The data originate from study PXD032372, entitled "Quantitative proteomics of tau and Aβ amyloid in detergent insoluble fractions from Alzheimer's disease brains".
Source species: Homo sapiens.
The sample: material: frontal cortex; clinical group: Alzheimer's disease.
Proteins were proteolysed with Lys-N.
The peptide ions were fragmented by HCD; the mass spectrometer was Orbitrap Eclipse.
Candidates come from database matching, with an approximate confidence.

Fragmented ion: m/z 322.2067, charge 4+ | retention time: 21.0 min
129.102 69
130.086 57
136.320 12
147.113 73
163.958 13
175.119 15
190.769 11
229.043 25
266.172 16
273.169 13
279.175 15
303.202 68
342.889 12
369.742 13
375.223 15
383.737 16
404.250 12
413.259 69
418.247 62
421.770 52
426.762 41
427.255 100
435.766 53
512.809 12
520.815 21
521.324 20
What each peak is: 147.113 is y1, 303.202 is y3, 435.766 is b8(2+), 520.815 is b10(2+), 129.102 is y1-18, 130.086 is y1-17, 383.737 is b7-17(2+), 426.762 is b8-18(2+), 427.255 is b8-17(2+)
Sequence: KRGVRVSSIGVK
Reliability: highly likely
Modifications: none | Elemental formula: C55H104N20O15 | Calculated monoisotopic mass: 1284.7990 Da | Error: -1.0 ppm | Intensity explained: 56% | Backbone bonds with an ion: 4 of 11 | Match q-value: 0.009 | Organism: Homo sapiens | Precursor neutral mass: 1284.798 Da